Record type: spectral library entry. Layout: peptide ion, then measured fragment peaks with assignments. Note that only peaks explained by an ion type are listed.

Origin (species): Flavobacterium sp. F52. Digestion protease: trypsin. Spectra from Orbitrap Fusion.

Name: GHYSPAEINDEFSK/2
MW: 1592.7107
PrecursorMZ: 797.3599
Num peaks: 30
340.138 203 b_3-H2O
358.151 771 b_3
381.211 114 y_3
418.188 45 y_7-NH3 2+
427.171 78 b_4-H2O
445.180 999 b_4
492.251 103 y_4-H2O
510.257 247 y_4
542.734 47 b_10 2+
575.268 177 y_10 2+
598.735 52 b_11-NH3 2+
608.263 51 y_5-NH3
618.781 49 y_11 2+
680.794 50 b_12 2+
691.810 61 y_12-NH3 2+
700.313 70 y_12 2+
700.817 112 y_12 2+ M+1
714.320 53 a_7
739.318 129 y_6
742.314 181 b_7
759.841 48 y_13-H2O 2+
768.851 89 y_13 2+
769.347 117 y_13 2+ M+1
788.358 525 precursor-H2O 2+
852.410 154 y_7
855.391 108 b_8
981.445 65 y_8
1131.516 66 y_10-H2O
1149.540 898 y_10
1236.573 445 y_11
ID confidence: 0.99

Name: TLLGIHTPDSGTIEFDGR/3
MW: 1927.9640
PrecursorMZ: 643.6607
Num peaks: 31
215.140 145 b_2
308.172 28 internal GIH
312.146 31 y_5 2+
347.169 82 y_3
359.676 31 y_6-H2O 2+
438.710 28 y_8-H2O 2+
494.236 349 y_4
588.309 151 b_12-H2O 2+
597.276 74 y_11 2+
623.278 999 y_5
635.390 32 b_6
637.652 142 precursor-H2O 3+
707.321 42 y_13-H2O 2+
709.367 33 b_14-H2O 2+
716.328 39 y_13 2+
718.375 51 b_14 2+
736.361 287 y_6
763.861 42 y_14-H2O 2+
792.373 88 y_15-H2O 2+
792.871 120 y_15-NH3 2+
801.377 264 y_15 2+
801.880 331 y_15 2+ M+1
819.402 44 y_7-H2O
840.414 28 b_16-H2O 2+
848.917 335 y_16-H2O 2+
857.922 828 y_16 2+
894.432 40 y_8
914.463 39 y_17 2+
1092.567 33 b_11
1193.548 78 y_11
1193.618 61 b_12
ID confidence: 0.99

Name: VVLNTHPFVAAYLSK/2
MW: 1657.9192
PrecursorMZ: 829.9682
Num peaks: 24
234.146 215 y_2
329.183 102 internal LNT
344.195 107 internal PFV
504.286 152 b_9 2+
510.293 293 y_4
527.317 185 b_5
539.801 214 b_10 2+
566.808 246 y_10 2+
575.329 112 b_11 2+
617.340 132 y_11 2+
636.382 232 a_6
646.362 151 b_6-H2O
649.333 122 internal PFVAAY
664.377 452 b_6
674.354 215 y_12 2+
674.853 268 y_12 2+ M+1
730.893 999 y_13 2+
780.434 142 y_14 2+
820.958 350 precursor-H2O 2+
821.445 466 precursor-NH3 2+
908.510 68 b_8
995.555 901 y_9
1007.574 100 b_9
1132.610 78 y_10
ID confidence: 0.99